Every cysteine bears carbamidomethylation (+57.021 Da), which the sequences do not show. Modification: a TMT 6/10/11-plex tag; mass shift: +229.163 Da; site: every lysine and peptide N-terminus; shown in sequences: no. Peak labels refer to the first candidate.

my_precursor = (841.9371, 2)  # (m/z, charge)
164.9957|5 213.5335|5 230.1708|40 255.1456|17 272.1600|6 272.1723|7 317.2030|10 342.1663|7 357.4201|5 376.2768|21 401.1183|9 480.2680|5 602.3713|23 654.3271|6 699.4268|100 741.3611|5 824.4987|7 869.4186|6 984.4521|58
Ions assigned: y1 +K 376.2768, y3 +PE 602.3713, y4 +P 699.4268, b1 +S 317.2030, b2 +Y 480.2680, b4 +SS 654.3271, b5 +S 741.3611, b6 +Q 869.4186, b7 +D 984.4521, intact tag 230.1708
First choice: SYSSSQDPPEK
Confidence: very strong, 99%
Competing matches: nothing close
PTMs: only the fixed ones | Elemental formula: C67[13C]8H117N15[15N]2O26 | Calculated monoisotopic mass: 1681.8565 Da | Precursor error: +1.9 ppm | Matched intensity: 80% | Bonds covered: 8 of 10 | Measured neutral mass: 1681.860 Da | Stretches of unproven order: P9-E10

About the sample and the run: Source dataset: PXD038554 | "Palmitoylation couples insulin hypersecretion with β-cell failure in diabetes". Species sampled: Mus musculus. Islet lysates blocked with MMTS, palmitoylated proteins captured on thiopropyl-sepharose with hydroxylamine cleavage (acyl-RAC), trypsin digested, TMT10plex labelled, nano-LC-MS/MS on Q Exactive HF. Enzymatic digestion was performed using trypsin. The mass spectrometer was Q Exactive HF.